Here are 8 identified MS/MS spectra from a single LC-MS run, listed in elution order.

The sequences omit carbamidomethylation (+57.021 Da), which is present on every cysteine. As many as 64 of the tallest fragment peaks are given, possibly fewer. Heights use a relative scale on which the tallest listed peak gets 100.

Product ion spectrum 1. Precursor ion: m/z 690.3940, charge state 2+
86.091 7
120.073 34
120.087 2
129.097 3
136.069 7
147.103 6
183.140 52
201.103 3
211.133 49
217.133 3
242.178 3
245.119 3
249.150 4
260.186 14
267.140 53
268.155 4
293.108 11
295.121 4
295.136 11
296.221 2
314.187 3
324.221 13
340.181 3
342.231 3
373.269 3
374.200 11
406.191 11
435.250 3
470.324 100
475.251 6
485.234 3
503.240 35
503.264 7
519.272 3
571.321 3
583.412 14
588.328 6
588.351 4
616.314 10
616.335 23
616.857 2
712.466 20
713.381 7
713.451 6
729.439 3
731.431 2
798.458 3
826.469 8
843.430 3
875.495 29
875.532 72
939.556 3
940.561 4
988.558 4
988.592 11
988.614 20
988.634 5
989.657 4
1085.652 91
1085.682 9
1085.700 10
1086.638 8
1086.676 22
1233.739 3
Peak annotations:
- y4, 470.32
- y5 +I, 583.41
- y6 +E, 712.47
- y7 +Y, 875.53
- y8 +L, 988.61
- y9 +P, 1085.65
- y10²⁺ +F, 616.86
- internal LYE, 406.19
- internal PLYEIP, 713.38
Interpretation: FFPLYEIPLIK
Confidence: confident, 99%
Formula: C72H106N12O15 | Share of listed intensity explained: 38%

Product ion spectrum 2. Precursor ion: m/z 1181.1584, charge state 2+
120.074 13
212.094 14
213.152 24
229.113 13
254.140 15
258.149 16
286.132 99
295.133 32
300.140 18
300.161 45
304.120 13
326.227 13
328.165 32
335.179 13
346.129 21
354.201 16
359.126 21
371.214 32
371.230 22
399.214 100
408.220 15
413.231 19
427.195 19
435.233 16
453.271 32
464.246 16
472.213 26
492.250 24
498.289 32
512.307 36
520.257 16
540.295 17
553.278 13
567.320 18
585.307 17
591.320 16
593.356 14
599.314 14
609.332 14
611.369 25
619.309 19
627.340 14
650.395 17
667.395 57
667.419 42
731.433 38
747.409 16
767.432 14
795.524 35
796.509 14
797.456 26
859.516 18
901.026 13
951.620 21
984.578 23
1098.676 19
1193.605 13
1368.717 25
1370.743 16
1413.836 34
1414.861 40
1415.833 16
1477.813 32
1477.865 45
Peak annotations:
- y7, 859.52
- y13, 1477.81
- b4, 399.21
- b5 +V, 498.29
- b6 +L, 611.37
- b7 +W, 797.46
- b6-H2O, 593.36
- a3, 258.15
Interpretation: VADLVLWSPAFFGVKPNM[Oxidation]IIK
Confidence: fairly confident, 90%
Formula: C114H177N25O27S | Share of listed intensity explained: 17%

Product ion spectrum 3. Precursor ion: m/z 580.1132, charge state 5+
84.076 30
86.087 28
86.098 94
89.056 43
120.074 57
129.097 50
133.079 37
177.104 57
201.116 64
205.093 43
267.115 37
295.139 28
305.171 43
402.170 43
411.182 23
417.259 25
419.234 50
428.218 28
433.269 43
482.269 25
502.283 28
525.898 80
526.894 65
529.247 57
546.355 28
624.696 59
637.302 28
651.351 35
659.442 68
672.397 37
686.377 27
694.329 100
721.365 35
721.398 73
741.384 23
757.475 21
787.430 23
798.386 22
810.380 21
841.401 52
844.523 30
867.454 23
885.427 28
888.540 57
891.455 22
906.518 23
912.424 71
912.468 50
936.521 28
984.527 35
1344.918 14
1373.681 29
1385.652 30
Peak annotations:
- y4, 433.27
- y5 +I, 546.36
- y6 +L, 659.44
- y8 +TQ, 888.54
- y17²⁺, 936.52
- y17³⁺, 624.70
- b7, 637.30
- b8 +G, 694.33
- b9 +F, 841.40
- b10 +A, 912.42
- immonium L/I, 86.10
Interpretation: TGGNHGIGFAIPSNMVKDIVTQLIKTGK
Confidence: fairly confident, 90%
Formula: C128H214N36O38S | Share of listed intensity explained: 29%

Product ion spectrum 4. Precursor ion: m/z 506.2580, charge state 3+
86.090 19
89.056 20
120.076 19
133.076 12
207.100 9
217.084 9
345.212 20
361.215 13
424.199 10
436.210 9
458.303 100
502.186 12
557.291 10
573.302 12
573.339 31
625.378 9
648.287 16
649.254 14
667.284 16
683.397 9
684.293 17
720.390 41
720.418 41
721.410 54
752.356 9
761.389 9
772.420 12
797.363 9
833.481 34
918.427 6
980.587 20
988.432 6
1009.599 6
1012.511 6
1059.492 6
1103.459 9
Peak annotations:
- y4, 458.30
- y5 +D, 573.34
- y6 +F, 720.39
- y7 +L, 833.48
- b6, 684.29
- b7 +L, 797.36
- b9 +FD, 1059.49
- b6-NH3, 667.28
Interpretation: SSSFQFLFDLGLR
Confidence: fairly confident, 90%
Formula: C71H105N17O20 | Share of listed intensity explained: 39%

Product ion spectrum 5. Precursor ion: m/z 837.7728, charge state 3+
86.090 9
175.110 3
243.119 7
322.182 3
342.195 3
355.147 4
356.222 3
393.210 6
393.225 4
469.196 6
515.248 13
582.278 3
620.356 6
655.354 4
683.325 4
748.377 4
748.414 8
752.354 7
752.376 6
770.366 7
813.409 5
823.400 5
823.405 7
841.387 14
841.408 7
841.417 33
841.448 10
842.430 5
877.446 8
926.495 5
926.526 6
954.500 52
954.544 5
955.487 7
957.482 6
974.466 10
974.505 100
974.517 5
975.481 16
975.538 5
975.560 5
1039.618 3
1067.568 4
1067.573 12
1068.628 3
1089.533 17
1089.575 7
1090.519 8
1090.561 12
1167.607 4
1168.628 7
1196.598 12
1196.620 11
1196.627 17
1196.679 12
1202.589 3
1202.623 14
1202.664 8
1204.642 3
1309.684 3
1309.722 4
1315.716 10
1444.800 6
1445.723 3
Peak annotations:
- y2 +FR, 322.18
- y3 +A, 393.23
- y5 +NI, 620.36
- y6 +Q, 748.41
- y7 +E, 877.45
- y8 +P, 974.51
- y9 +D, 1089.53
- y10 +L, 1202.62
- y11 +I, 1315.72
- b5, 515.25
- b8 +PAS, 770.37
- b9 +A, 841.42
- b10 +L, 954.50
- b11 +L, 1067.57
- b12 +E, 1196.63
- b13 +I, 1309.72
- b13²⁺, 655.35
- y8-NH3, 957.48
- b8-H2O, 752.38
- b9-H2O, 823.41
- a12, 1168.63
Interpretation: SVRGDPASALLEILDPEQNIAFR
Confidence: confident, 99%
Formula: C110H179N31O36 | Share of listed intensity explained: 55%

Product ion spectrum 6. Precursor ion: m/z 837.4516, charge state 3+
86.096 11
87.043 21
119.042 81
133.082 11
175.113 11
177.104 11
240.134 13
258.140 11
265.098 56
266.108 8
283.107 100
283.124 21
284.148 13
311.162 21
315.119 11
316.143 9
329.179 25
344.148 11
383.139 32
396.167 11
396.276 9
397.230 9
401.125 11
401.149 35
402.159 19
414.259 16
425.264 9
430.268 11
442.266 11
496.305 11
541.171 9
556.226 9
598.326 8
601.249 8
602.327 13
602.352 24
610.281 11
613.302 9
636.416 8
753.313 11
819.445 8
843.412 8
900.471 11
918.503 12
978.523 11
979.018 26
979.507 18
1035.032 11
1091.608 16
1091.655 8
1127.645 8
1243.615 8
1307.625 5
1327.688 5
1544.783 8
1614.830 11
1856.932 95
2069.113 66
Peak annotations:
- y5, 602.33
- y17, 1856.93
- y18²⁺ +V, 978.52
- y19 +L, 2069.11
- y20²⁺ +I, 1091.61
- b3 +LGS, 258.14
- b4 +A, 329.18
- b5 +I, 442.27
- y8-NH3, 900.47
- b3-H2O, 240.13
- b7-H2O, 636.42
- immonium L/I, 86.10
Interpretation: LGSAILVNEANELVGILSDGDVRR
Confidence: fairly confident, 90%
Formula: C107H184N32O37 | Share of listed intensity explained: 27%

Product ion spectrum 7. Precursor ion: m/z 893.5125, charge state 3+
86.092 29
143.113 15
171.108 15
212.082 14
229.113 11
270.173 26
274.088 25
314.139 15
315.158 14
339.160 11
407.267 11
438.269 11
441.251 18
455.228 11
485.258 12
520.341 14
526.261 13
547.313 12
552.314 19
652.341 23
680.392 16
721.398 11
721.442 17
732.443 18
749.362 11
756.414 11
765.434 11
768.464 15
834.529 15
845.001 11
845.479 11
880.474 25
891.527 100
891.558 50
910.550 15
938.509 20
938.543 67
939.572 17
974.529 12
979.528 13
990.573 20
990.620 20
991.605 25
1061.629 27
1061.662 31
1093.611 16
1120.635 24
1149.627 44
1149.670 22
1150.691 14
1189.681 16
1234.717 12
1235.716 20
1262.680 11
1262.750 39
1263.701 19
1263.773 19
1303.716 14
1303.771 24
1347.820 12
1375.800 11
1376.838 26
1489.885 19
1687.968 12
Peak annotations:
- y3 +FIK, 407.27
- y4 +L, 520.34
- y8, 891.53
- y9 +V, 990.57
- y10 +A, 1061.63
- y11 +Q, 1189.68
- y12 +N, 1303.72
- b9, 938.54
- b12 +PGG, 1149.63
- b14 +LL, 1375.80
- internal PGGLL, 438.27
- internal LRGN, 441.25
- internal PGGLLN, 552.31
Interpretation: GIVLDLRGNPGGLLNQAVGLSNLFIK
Confidence: fairly confident, 90%
Formula: C121H204N34O34 | Share of listed intensity explained: 29%

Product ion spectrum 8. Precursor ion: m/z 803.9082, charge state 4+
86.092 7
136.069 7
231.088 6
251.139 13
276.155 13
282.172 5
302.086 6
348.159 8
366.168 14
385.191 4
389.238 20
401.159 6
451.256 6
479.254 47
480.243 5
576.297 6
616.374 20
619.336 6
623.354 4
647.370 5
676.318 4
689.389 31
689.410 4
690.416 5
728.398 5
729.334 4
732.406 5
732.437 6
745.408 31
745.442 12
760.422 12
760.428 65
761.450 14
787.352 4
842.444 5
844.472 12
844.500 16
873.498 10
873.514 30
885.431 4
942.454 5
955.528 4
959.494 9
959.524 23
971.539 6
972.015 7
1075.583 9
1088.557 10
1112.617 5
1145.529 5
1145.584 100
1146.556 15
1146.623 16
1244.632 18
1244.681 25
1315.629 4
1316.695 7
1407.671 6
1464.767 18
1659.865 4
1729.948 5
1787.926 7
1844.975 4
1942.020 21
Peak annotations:
- y5, 616.37
- y6 +E, 745.41
- y7 +V, 844.50
- y8 +D, 959.52
- y9 +E, 1088.56
- y10 +G, 1145.58
- y11 +V, 1244.63
- b3 +HLD, 366.17
- b4 +I, 479.25
- b6 +PI, 689.39
- b7 +A, 760.43
- b8 +I, 873.51
- b10 +SD, 1075.58
- b11 +A, 1146.62
- y6-NH3, 728.40
- b3-H2O, 348.16
- b13-H2O, 1316.70
- b16-H2O, 1659.87
- b18-H2O, 1787.93
- a7, 732.44
Interpretation: HLDIPIAISDATSLTEAGYVGEDVENILTR
Confidence: fairly confident, 90%
Formula: C140H226N36O50 | Share of listed intensity explained: 57%

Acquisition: The sample: organism: Helicobacter pylori. Cleavage enzyme: trypsin.